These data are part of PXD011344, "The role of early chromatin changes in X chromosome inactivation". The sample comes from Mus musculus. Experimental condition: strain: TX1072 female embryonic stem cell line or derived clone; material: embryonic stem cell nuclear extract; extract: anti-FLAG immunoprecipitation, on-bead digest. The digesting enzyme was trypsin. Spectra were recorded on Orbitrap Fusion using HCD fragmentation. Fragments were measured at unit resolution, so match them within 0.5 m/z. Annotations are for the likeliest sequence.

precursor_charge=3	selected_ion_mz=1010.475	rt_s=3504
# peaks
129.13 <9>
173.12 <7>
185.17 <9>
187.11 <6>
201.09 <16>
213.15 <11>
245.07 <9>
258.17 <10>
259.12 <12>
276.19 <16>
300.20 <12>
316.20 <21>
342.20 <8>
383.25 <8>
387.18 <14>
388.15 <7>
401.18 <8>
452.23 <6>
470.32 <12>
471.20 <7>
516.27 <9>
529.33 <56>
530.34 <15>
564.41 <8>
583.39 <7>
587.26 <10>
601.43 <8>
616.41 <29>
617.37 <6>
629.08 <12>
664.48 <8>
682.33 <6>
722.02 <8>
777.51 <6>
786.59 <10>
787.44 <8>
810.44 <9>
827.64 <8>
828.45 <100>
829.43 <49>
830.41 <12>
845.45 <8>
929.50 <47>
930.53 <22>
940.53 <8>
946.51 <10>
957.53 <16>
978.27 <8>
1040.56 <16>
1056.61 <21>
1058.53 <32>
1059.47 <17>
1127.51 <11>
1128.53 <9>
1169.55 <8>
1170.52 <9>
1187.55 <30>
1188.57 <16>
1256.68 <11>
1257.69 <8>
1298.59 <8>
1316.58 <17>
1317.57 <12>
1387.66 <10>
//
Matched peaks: y2 +EK at 276.19, y5 +PGV at 529.33, y6 +S at 616.41, y8 +PD at 828.45, y9 +T at 929.50, y10 +E at 1058.53, y11 +E at 1187.55, y12 +E at 1316.58, y13 +A at 1387.66, b2 +VL at 213.15, b3 +S at 300.20, b4 +S at 387.18, b6 +TI at 601.43, b9 +NNQ at 957.53, b10 +V at 1056.61, b11 +A at 1127.51, b11(2+) at 564.41, b12 +E at 1256.68, b13(2+) +A at 664.48, b14(2+) +D at 722.02, b15(2+) +E at 786.59, y1-18 at 129.13, y2-18 at 258.17, y2-17 at 259.12, y8-18 at 810.44, y10-18 at 1040.56, y11-18 at 1169.55, y11-17 at 1170.52, y12-18 at 1298.59, b5-18 at 470.32, b6-18 at 583.39, b9-17 at 940.53, b15-18(2+) at 777.51, a2 at 185.17, y5 iso1 at 530.34, y6 iso1 at 617.37, y9 iso1 at 930.53, y10 iso1 at 1059.47, b11 iso1 at 1128.53, y11 iso1 at 1188.57, b12 iso1 at 1257.69, y12 iso1 at 1317.57
Proposed peptide: VLSSTINNQVAEADEAAEEETPDSPGVEK, probability 99%
Monoisotopic mass: 3028.3997 Da; Intensity explained: 74%; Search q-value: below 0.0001; Taxon: Mus musculus; Precursor neutral mass: 3028.403 Da